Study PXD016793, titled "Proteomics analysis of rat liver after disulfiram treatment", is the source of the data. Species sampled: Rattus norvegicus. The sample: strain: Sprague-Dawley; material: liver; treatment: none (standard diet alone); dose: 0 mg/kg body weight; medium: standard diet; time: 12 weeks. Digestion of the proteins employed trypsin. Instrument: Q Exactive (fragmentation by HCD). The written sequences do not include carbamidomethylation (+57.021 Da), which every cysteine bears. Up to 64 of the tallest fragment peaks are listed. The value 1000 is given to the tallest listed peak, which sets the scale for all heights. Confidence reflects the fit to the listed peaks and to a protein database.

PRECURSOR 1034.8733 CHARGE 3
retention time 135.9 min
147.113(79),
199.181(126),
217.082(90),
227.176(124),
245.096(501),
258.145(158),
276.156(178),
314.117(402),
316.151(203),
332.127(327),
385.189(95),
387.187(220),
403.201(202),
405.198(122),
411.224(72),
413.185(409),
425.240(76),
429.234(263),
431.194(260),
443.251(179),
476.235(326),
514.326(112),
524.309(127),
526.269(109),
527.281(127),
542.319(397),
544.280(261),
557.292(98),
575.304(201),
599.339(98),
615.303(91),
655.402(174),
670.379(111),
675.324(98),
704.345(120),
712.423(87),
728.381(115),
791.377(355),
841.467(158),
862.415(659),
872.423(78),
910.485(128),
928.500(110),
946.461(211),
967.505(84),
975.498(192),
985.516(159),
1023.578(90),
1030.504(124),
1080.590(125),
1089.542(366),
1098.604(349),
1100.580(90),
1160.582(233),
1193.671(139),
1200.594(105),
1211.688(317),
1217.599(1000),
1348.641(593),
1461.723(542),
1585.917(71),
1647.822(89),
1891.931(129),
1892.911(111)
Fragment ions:
147.113 → y1
276.156 → y2
405.198 → y3
476.235 → y4
575.304 → y5
704.345 → y6
791.377 → y7
862.415 → y8
975.498 → y9
1089.542 → y10
1160.582 → y11
1217.599 → y12
1348.641 → y13
1461.723 → y14
1647.822 → y16
946.461 → y18^2+
227.176 → b2
443.251 → b4
542.319 → b5
655.402 → b6
712.423 → b7
841.467 → b8
928.500 → b9
1098.604 → b11
1211.688 → b12
258.145 → y2-H2O
387.187 → y3-H2O
557.292 → y5-H2O
425.240 → b4-H2O
524.309 → b5-H2O
910.485 → b9-H2O
1023.578 → b10-H2O
1080.590 → b11-H2O
1193.671 → b12-H2O
199.181 → a2
514.326 → a5
217.082 → int(SE)
245.096 → int(PM(+15.99))
314.117 → int(PM(+15.99)S-H2O)
316.151 → int(SEV)
332.127 → int(PM(+15.99)S)
429.234 → int(ISEV)
431.194 → int(PM(+15.99)SV)
544.280 → int(PM(+15.99)SVL)
675.324 → int(PM(+15.99)SVLM)
Peptide: LISEVIGESLGIPM(+15.99)SVLMGANIASEVAEEK (confidence 0.99)
Calculated mass: 3101.5876 Da
Precursor error: +3.4 ppm
Intensity explained: 82%
Protein match: Glycerol-3-phosphate dehydrogenase [NAD(+)], cytoplasmic (Gpd1, O35077)
Protein's organism: Rattus norvegicus
Precursor neutral mass: 3101.598 Da
Order not shown by the fragments: S3-E4, L10-G11, P13-M14, S15-V16